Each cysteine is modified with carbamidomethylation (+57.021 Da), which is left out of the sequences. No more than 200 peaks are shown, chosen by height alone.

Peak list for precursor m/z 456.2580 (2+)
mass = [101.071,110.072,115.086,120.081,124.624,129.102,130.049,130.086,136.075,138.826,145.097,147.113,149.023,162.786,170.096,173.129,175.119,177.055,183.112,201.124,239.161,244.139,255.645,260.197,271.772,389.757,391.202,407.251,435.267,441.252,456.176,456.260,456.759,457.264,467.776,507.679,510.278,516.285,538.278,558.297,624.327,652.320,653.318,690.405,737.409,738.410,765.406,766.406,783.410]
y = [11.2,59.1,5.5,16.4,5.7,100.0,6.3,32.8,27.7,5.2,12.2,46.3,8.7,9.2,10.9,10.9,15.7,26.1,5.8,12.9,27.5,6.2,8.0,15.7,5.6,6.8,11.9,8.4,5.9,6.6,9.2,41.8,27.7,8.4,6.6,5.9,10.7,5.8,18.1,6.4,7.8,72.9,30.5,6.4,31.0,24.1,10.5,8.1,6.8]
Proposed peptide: SRFFNLK
Assignment confidence: 0.95
Mods: none | Elemental formula: C43H66N12O10 | Calculated monoisotopic mass: 910.5025 Da | Bond coverage: 5 of 6 | From protein: Poly(A) RNA polymerase, mitochondrial (MTPAP, Q9NVV4) | Protein's organism: Homo sapiens | Order not shown by the fragments: S1-R2
Fragment ions: 147.113 (y(1) +K); 260.197 (y(2) +L); 244.139 (b(2) +SR); 391.202 (b(3) +F); 538.278 (b(4) +F); 652.320 (b(5) +N); 765.406 (b(6) +L); 129.102 (y(1)-H2O); 130.086 (y(1)-NH3); 510.278 (a(4)); 624.327 (a(5)); 737.409 (a(6)); 456.260 (precursor^2+); 120.081 (imm F); 456.759 (precursor^2+ isotope); 457.264 (precursor^2+ 2nd isotope); 653.318 (b(5) isotope); 738.410 (a(6) isotope); 766.406 (b(6) isotope)

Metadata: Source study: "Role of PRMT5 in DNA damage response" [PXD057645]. Species: Homo sapiens. Sample details: treatment: untreated. Enzymatic digestion was performed using trypsin. Instrument and fragmentation method: Orbitrap Exploris 240, HCD.